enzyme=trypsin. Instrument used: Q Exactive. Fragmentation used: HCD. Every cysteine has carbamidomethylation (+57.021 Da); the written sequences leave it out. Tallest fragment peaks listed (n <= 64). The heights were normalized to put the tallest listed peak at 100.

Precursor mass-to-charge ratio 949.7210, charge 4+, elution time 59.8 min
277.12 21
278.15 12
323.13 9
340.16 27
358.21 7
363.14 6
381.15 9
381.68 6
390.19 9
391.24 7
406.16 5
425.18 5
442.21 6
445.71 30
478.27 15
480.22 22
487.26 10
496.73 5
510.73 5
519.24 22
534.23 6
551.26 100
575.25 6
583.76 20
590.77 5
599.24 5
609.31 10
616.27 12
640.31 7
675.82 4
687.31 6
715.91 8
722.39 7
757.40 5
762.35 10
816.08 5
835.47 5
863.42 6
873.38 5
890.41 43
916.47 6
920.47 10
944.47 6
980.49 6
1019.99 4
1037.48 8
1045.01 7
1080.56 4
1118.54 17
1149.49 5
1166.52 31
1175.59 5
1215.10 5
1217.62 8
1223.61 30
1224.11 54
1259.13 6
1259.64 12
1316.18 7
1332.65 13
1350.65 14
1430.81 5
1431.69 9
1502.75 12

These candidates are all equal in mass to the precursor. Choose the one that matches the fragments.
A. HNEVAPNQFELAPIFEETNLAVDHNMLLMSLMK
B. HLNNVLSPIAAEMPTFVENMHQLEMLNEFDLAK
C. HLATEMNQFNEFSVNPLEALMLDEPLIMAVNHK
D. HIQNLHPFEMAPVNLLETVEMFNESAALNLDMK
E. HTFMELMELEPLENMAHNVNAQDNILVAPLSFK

Final answer: A, HNEVAPNQFELAPIFEETNLAVDHNMLLMSLMK.

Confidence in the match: very high, 99%
Peak assignments: internal-FE (277.12), y2+ (278.15), internal-PNQ (340.16), internal-PIF (358.21), b3-H2O+ (363.14), b3+ (381.15), b7++ (381.68), y3+ (391.24), internal-FEE (406.16), b8++ (445.71), y4+ (478.27), b4+ (480.22), internal-PIFE (487.26), b9-NH3++ (510.73), b9++ (519.24), b5-NH3+ (534.23), b5+ (551.26), b10-NH3++ (575.25), b10++ (583.76), y5+ (609.31), internal-PNQFE (616.27), b11++ (640.31), b12++ (675.82), y6+ (722.39), b7+ (762.35), y21+++ (816.08), y7+ (835.47), b8-NH3+ (873.38), b8+ (890.41), y24+++ (920.47), y17++ (980.49), b9+ (1037.48), y18++ (1045.01), y9+ (1080.56), y19++ (1118.54), b10-NH3+ (1149.49), b10+ (1166.52), y21-NH3++ (1215.10), y10+ (1217.62), y21++ (1223.61), y21++ iso1 (1224.11), y22++ (1259.13), y22++ iso1 (1259.64), y11+ (1332.65), b12+ (1350.65), y13+ (1502.75)